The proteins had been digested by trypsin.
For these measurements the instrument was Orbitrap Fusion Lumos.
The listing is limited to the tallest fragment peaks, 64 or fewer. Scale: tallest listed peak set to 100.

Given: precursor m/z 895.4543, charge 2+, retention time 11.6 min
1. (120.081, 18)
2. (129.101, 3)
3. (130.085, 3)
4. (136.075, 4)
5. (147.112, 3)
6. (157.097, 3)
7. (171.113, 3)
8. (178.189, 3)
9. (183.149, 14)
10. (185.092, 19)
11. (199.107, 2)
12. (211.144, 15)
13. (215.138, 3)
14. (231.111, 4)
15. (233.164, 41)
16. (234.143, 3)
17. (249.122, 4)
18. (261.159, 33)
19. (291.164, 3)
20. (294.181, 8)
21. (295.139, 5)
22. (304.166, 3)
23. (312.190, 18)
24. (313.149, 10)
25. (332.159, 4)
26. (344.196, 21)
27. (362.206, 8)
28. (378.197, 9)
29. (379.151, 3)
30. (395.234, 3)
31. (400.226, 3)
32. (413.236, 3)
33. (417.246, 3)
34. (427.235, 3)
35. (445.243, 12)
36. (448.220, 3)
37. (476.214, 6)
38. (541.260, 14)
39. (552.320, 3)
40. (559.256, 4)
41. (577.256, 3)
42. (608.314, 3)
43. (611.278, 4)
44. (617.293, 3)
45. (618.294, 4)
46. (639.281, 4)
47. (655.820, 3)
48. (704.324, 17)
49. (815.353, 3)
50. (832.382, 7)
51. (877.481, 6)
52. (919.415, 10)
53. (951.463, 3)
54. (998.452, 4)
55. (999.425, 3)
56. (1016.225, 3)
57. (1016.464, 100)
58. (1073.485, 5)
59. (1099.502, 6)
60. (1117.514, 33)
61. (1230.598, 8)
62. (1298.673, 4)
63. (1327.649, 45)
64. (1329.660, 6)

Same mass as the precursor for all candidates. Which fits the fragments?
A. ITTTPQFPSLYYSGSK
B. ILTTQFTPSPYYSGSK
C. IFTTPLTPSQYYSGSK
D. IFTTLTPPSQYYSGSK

Selected: C, IFTTPLTPSQYYSGSK. b and y ions matched in the spectrum: 7 for A, 7 for B, 15 for C and 12 for D.

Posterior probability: 99%
Fragment ions:
  1016.464 y9
  1327.649 y12
  233.164 a2
  1117.514 y10
  261.159 b2
  344.196 b3-H2O
  185.092 int(PS)
  312.190 int(TPL)
  120.081 F immonium
  704.324 y6
  211.144 int(PL)
  541.260 y5
  183.149 int(PL-CO)
  445.243 b4-H2O
  919.415 y8
  313.149 int(PSQ)
  378.197 y4
  362.206 b3
  294.181 int(TPL-H2O)
  1230.598 y11
  832.382 y7
  1099.502 y10-H2O
  476.214 int(PSQY)
  295.139 int(PSQ-H2O)
  249.122 int(FT)
  998.452 y9-H2O
  559.256 y10^2+
  231.111 int(FT-H2O)
  136.075 Y immonium
  157.097 int(PS-CO)
  291.164 y3
  147.112 y1
  215.138 int(LT)
  129.101 y1-H2O
  815.353 y7-NH3
  413.236 int(TTPL)
  234.143 y2
  130.085 y1-NH3
  171.113 int(TP-CO)
  655.820 y12-NH3^2+
  199.107 int(TP)